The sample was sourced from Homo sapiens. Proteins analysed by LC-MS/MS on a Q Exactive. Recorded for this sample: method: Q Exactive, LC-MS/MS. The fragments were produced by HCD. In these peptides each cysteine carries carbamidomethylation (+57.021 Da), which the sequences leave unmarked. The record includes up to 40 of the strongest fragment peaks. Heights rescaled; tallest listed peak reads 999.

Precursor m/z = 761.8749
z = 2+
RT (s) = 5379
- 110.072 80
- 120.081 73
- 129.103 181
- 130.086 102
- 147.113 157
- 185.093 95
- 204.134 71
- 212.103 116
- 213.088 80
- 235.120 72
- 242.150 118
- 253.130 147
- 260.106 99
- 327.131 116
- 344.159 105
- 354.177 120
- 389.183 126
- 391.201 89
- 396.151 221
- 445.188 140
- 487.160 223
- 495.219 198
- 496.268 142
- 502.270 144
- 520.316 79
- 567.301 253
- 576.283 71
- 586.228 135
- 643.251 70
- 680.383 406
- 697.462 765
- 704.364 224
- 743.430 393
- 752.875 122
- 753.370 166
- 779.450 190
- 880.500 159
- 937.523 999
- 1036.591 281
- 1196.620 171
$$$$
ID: DPNCVGTVLASRPH [almost certain]
Mods: only the fixed ones
Monoisotopic mass: 1521.7358 Da
Share of listed intensity explained: 58%
Bond coverage: 11 of 13
Species: Homo sapiens
Precursor neutral mass: 1521.735 Da
Order not shown by the fragments: S11-R12, P13-H14
Labelled peaks:
110.072  immonium H
185.093  a2
212.103  PN internal
213.088  b2
235.120  y2-18
253.130  y2
260.106  CV internal
327.131  b3
487.160  b4
496.268  y4
567.301  y5
586.228  b5
643.251  b6
680.383  y6
704.364  y13^2
752.875  precursor-18^2
753.370  precursor-17^2
779.450  y7
880.500  y8
937.523  y9
1036.591  y10
1196.620  y11